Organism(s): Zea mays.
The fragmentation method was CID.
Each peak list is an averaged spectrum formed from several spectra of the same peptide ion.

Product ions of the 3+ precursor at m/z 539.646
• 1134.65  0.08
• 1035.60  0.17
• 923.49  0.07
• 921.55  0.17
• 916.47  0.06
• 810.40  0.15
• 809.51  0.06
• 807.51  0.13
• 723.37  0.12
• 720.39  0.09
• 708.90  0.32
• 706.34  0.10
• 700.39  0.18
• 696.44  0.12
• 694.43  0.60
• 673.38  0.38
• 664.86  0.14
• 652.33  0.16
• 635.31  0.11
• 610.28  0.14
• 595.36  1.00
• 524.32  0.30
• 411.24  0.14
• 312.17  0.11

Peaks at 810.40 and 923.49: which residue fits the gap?
The step is 113.09; leucine or isoleucine (L/I) has residue mass 113.08 and matches it.

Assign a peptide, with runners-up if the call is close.
TVAPNVNNLVALVHR, confident, 99%

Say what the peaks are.
312.17,y2
411.24,y3
524.32,y4
595.36,y5
652.33,PNVNNL internal
664.86,y12-17^2+
673.38,y12^2+
694.43,y6
700.39,y13-17^2+
708.90,y13^2+
807.51,y7
810.40,b8
921.55,y8
923.49,b9
1035.60,y9
1134.65,y10